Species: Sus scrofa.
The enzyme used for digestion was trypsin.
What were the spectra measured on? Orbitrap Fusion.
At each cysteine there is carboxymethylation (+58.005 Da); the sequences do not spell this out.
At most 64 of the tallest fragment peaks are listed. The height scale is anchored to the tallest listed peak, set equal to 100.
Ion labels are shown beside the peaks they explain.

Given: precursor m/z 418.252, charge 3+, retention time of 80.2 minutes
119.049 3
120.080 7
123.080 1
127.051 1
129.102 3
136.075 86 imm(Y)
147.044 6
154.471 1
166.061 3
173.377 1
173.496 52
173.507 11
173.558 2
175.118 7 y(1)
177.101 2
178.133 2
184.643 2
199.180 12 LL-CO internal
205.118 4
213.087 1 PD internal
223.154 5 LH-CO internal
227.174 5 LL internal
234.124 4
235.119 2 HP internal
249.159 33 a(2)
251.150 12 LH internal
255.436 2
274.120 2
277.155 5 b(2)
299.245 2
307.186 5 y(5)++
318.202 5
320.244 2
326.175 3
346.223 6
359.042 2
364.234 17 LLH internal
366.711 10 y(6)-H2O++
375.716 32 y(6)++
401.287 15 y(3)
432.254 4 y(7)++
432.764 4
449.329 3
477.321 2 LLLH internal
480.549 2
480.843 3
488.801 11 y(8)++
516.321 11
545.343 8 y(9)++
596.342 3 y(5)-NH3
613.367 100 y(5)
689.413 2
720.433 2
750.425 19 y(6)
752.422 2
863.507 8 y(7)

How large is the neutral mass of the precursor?
1251.734 Da. Working: subtract the proton mass 1.00728 from the m/z, then multiply by 3.

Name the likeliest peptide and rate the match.
* YLLLHPDLLR: 99%

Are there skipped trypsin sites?
None present.

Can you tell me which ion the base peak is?
m/z: 613.367 | Ion: y(5) | Description: the last 5 residues (PDLLR), charge 1+

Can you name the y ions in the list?
y1, y3, y5, y6, y7, y8 and y9.

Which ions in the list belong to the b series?
b2.